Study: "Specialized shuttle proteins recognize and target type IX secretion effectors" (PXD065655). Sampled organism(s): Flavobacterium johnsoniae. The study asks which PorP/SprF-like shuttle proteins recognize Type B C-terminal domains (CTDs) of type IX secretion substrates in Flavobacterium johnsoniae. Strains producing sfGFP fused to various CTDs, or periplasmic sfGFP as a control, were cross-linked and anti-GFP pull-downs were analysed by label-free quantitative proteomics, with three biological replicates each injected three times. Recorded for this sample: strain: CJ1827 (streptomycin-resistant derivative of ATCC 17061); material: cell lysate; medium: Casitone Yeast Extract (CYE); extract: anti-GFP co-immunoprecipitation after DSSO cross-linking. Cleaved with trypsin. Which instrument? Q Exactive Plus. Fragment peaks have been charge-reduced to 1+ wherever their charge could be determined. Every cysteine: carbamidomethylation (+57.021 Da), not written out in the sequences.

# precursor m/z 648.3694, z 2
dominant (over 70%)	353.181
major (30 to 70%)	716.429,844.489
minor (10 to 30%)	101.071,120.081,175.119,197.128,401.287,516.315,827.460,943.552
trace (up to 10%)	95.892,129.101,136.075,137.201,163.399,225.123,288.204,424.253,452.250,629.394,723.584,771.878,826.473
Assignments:
101.071: immonium Q
175.119: y(1)
197.128: a(2)
225.123: b(2)
288.204: y(2)
353.181: b(3)
401.287: y(3)
424.253: a(4)
452.250: b(4)
516.315: y(4)
629.394: y(5)
716.429: y(6)
826.473: y(7)-H2O
827.460: y(7)-NH3
844.489: y(7)
943.552: y(8)
Proposed sequence: [Gln->pyro-Glu]-QIQVQSIDLIR - 99%
PTMs: cyclisation to pyroglutamate on the N-terminus
Chemical formula: C57H98N16O18
Theoretical neutral mass: 1294.7245 Da
Precursor mass error: -0.2 ppm
Explained intensity: 88%
Backbone bonds with an ion: 9 of 10
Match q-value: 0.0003
Source protein: TLP18.3, Psb32 and MOLO-1 founding protein of phosphatase (SAMN05444388_102212, A0A1M5IRN7)
Protein positions: 118-128
Organism: Flavobacterium johnsoniae
Neutral mass: 1294.724 Da
Order taken from the database: Q1-I2